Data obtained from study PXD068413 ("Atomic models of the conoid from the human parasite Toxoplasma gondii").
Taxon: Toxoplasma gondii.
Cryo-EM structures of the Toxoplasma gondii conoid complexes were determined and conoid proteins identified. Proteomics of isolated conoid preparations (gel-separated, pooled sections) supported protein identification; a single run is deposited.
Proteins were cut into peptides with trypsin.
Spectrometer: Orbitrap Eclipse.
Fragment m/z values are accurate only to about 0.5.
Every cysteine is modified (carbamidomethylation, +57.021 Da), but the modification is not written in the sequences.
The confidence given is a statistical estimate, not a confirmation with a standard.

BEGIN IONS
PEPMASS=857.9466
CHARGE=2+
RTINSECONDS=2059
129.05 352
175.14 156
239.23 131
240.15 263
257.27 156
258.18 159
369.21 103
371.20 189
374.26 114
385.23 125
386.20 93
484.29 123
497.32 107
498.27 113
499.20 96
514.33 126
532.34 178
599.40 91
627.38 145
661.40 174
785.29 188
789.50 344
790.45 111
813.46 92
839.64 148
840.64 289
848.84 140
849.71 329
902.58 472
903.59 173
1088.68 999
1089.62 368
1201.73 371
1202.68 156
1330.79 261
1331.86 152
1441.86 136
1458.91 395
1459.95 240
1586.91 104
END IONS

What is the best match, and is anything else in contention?
KQQEIWLQETQQR
Est. probability: 99%

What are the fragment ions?
175.14 is y1+, 239.23 is b2-H2O+, 240.15 is b2-NH3+, 257.27 is b2+, 385.23 is b3+, 497.32 is b4-NH3+, 514.33 is b4+, 532.34 is y4+, 599.40 is a5+, 627.38 is b5+, 661.40 is y5+, 789.50 is y6+, 790.45 is y6+ isotope, 813.46 is b6+, 848.84 is precursor-H2O++, 902.58 is y7+, 903.59 is y7+ isotope, 1088.68 is y8+, 1089.62 is y8+ isotope, 1201.73 is y9+, 1202.68 is y9+ isotope, 1330.79 is y10+, 1331.86 is y10+ isotope, 1441.86 is y11-NH3+, 1458.91 is y11+, 1459.95 is y11+ isotope, 1586.91 is y12+

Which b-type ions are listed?
b2, b3, b4, b5 and b6.

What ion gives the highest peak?
m/z 1088.68: y8+, the last 8 residues (WLQETQQR), charge 1+.

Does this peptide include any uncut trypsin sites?
Uncut after K1; total 1.

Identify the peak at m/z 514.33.
m/z 514.33 is labelled b4+, which refers to the first 4 residues (KQQE), charge 1+.